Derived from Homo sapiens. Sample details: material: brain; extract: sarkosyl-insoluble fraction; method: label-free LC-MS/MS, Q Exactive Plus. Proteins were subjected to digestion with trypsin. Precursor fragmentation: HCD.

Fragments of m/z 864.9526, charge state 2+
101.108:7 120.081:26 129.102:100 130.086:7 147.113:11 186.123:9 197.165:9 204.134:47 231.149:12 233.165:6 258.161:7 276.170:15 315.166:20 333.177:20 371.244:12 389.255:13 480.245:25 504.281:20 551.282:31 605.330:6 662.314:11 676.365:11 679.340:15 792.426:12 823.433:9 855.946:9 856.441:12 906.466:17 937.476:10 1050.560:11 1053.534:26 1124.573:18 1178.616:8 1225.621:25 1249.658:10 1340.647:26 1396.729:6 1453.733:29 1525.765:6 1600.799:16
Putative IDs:
1) KFLDTAFNLQAFEGK (0.99)
Elemental formula: C81H121N19O23
Calculated mass: 1727.8883 Da
Precursor error: +1.4 ppm
Matched intensity: 96%
Cleavages seen: 14 of 14
Species: Homo sapiens
Observed mass: 1727.891 Da
Order not shown by the fragments: none
Assigned peaks: 147.11 = y(1), 204.13 = y(2), 333.18 = y(3), 480.25 = y(4), 551.28 = y(5), 679.34 = y(6), 792.43 = y(7), 906.47 = y(8), 1053.53 = y(9), 1124.57 = y(10), 1225.62 = y(11), 1340.65 = y(12), 1453.73 = y(13), 1600.80 = y(14), 276.17 = b(2), 389.26 = b(3), 504.28 = b(4), 605.33 = b(5), 676.37 = b(6), 823.43 = b(7), 937.48 = b(8), 1050.56 = b(9), 1178.62 = b(10), 1249.66 = b(11), 1396.73 = b(12), 1525.77 = b(13), 129.10 = y(1)-H2O, 130.09 = y(1)-NH3, 186.12 = y(2)-H2O, 315.17 = y(3)-H2O, 662.31 = y(6)-NH3, 258.16 = b(2)-H2O, 371.24 = b(3)-H2O, 101.11 = a(1), 855.95 = p-H2O++, 856.44 = p-NH3++, 120.08 = imm(F)